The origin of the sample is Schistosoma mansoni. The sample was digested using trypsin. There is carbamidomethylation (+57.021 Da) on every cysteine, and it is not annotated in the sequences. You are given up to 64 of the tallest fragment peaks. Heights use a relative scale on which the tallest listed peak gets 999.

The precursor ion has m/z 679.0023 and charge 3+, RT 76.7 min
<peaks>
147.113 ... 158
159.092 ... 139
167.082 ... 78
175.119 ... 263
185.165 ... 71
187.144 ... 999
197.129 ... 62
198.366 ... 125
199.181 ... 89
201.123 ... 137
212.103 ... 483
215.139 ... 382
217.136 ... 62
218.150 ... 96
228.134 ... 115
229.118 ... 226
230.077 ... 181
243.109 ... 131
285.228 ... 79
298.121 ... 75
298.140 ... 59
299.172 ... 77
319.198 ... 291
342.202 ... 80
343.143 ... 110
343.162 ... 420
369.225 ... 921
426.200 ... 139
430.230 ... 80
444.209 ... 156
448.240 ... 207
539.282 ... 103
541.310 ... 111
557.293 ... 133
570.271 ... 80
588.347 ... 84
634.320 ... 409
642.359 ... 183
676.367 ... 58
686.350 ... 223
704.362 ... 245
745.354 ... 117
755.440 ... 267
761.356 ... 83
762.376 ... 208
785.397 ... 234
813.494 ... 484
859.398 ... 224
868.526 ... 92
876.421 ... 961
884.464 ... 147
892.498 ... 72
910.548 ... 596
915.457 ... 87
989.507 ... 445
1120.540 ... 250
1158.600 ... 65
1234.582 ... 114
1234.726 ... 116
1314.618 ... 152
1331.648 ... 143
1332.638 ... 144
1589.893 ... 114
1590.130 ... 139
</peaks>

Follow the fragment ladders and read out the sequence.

The precursor m/z of 679.0023 at charge 3+ translates to a neutral mass of 2033.985 Da.

Series: y; read from: C-terminus; start: water plus a proton (19.018):
y1 147.113: +128.095 = K
y2 218.150: +71.037 = A
y3 319.198: +101.048 = T
y4 448.240: +129.042 = E
y5 634.320: +186.080 = W
y6 762.376: +128.056 = Q
y7 876.421: +114.045 = N
y8 989.507: +113.086 = L/I
y9 1120.540: +131.033 = M
y10 1234.582: +114.042 = N
y11 1331.648: +97.066 = P
The last y ion falls 703.34 short of MH+, which corresponds to an unread stretch

b series from the N-terminal end, starting value H+ (1.007):
b2 215.139: +214.132 = a gap that may be L/I + T (this step gives no order)
b4 444.209: +229.070 = a gap that may be D + N (this step gives no order)
b5 557.293: +113.084 = L/I
b6 704.362: +147.069 = F
b8 915.457: +211.095 = a gap that may be N + P (this step gives no order)

Result: <214.132><229.070>LFPNMLNQWETAK, incomplete where a mass is shown. Leu and Ile weigh the same, so both are written L.

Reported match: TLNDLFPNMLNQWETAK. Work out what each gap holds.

Gap 214.132 -> TL (214.132)
Gap 229.070 -> ND (229.070)
Calculated mass 2033.988 Da; observed 2033.985 Da.

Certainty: secure, 99%
Marked peaks: [(147.113, "y1"), (159.092, "imm W"), (187.144, "a2"), (197.129, "b2-H2O"), (201.123, "y2-NH3"), (212.103, "internal PN"), (215.139, "b2"), (218.150, "y2"), (228.134, "internal LN"), (229.118, "internal DL"), (230.077, "internal ND"), (243.109, "internal NQ"), (319.198, "y3"), (343.143, "internal PNM"), (343.162, "internal LND"), (426.200, "b4-H2O"), (430.230, "y4-H2O"), (444.209, "b4"), (448.240, "y4"), (539.282, "b5-H2O"), (557.293, "b5"), (570.271, "internal PNMLN"), (634.320, "y5"), (676.367, "a6"), (686.350, "b6-H2O"), (704.362, "b6"), (745.354, "y6-NH3"), (762.376, "y6"), (859.398, "y7-NH3"), (876.421, "y7"), (915.457, "b8"), (989.507, "y8"), (1120.540, "y9"), (1234.582, "y10"), (1314.618, "y11-NH3"), (1331.648, "y11")]